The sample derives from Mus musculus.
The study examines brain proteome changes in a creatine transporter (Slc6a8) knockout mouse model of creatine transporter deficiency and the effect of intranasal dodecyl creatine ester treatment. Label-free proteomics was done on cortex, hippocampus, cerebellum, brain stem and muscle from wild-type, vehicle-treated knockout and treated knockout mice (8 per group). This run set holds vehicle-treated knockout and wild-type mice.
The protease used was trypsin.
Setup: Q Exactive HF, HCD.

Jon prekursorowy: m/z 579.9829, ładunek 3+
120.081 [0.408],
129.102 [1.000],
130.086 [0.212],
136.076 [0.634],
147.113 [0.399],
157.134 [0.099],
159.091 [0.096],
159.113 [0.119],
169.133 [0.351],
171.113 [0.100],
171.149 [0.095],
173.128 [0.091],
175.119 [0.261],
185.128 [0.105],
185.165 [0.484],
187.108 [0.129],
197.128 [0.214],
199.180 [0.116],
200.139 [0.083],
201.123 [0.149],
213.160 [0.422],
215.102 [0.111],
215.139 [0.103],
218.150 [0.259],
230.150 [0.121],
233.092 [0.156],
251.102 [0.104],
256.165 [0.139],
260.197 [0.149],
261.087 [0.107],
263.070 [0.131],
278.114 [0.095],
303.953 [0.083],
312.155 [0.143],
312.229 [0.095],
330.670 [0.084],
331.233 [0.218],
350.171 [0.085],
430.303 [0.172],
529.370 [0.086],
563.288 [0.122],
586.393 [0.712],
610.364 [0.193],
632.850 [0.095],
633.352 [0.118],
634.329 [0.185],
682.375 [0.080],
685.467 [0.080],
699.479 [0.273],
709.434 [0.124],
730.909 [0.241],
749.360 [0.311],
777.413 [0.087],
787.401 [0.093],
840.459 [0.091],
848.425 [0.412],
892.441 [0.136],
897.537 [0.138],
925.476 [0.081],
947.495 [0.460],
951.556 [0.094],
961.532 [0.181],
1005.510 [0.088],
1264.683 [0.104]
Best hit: TKYTSPVDM[Oxidation]LGVVLAK
Certainty: 0.90
Other candidates: none
Error: -6.5 ppm
Explained intensity: 44%
Observed mass: 1736.927 Da
Residues whose order the peaks leave open: T1-K2, Y3-V7
Fragment annotation: y1-H2O at 129.102; y1-NH3 at 130.086; immonium Y at 136.076; y1 at 147.113; y2-H2O at 200.139; y2-NH3 at 201.123; y2 at 218.150; b2 at 230.150; int. GVV at 256.165; int. PVD at 312.155; int. VVL at 312.229; b6-H2O++ at 330.670; y3 at 331.233; y4 at 430.303; y5 at 529.370; b5-H2O at 563.288; y6 at 586.393; y7 at 699.479; b7 at 777.413; b8 at 892.441; y9-CH4SO at 897.537; y9 at 961.532